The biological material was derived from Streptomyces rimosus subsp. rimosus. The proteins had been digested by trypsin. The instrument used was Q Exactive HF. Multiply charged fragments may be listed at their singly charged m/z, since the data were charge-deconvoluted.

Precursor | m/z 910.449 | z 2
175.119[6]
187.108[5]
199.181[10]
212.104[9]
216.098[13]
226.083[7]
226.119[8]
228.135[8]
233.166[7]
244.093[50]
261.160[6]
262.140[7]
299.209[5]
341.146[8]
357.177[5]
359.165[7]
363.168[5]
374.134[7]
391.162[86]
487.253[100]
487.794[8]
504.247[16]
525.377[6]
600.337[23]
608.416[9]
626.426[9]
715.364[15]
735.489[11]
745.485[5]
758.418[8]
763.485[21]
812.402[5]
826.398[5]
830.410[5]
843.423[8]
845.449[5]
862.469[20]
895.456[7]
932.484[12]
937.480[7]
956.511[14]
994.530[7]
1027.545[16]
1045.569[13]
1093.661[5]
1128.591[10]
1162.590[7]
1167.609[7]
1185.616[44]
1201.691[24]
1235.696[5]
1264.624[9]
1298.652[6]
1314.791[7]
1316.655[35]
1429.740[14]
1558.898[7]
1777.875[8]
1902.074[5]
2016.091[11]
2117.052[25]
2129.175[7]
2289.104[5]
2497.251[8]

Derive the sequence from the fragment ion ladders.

Taking the precursor at m/z 910.449 with its charge of 2+, we get a neutral mass of 1818.883 Da.

y series, read from the C-terminus, starting from water plus a proton (19.018):
y2 262.140: +243.122 = maybe D + K, or R + S; order not shown
y4 487.253: +225.113 = maybe P + Q; order not shown
y5 600.337: +113.084 = L/I
y6 715.364: +115.027 = D
y7 843.423: +128.059 = Q
y8 956.511: +113.088 = L/I
y9 1027.545: +71.034 = A
y10 1128.591: +101.046 = T
y11 1185.616: +57.025 = G
y12 1316.655: +131.039 = M
y13 1429.740: +113.085 = L/I
Whole peptide (MH+) minus the last y ion: 390.15 = an unassigned stretch

From a start of one proton (1.007), the b ions read from the N-terminal end:
b2 244.093: +243.086 = maybe D + Q, or E + N, or G + W; order not shown
b3 391.162: +147.069 = F
b4 504.247: +113.085 = L/I

What the steps support is (243.086 Da)FLMGTALQDL(225.113 Da)(243.122 Da); they leave the rest open. L = Leu or Ile.

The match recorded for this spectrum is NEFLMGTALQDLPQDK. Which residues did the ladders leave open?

243.086: NE, 243.086 by calculation
225.113: PQ, 225.111 by calculation
243.122: DK, 243.122 by calculation
Total: 1818.882 Da calculated, 1818.883 Da from the precursor.

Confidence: 99%
Annotation: {"a2": 216.098, "b2-H2O": 226.083, "internal-PQ": 226.119, "internal-FL-CO": 233.166, "b2": 244.093, "internal-FL": 261.160, "y2": 262.140, "internal-PQD": 341.146, "internal-LQD": 357.177, "a3": 363.168, "b3-NH3": 374.134, "b3": 391.162, "y4": 487.253, "b4": 504.247, "y5": 600.337, "y6": 715.364, "y7-NH3": 826.398, "y7": 843.423, "y8": 956.511, "y9": 1027.545, "y10": 1128.591, "y11-H2O": 1167.609, "y11": 1185.616, "y12-H2O": 1298.652, "y12": 1316.655, "y13": 1429.740}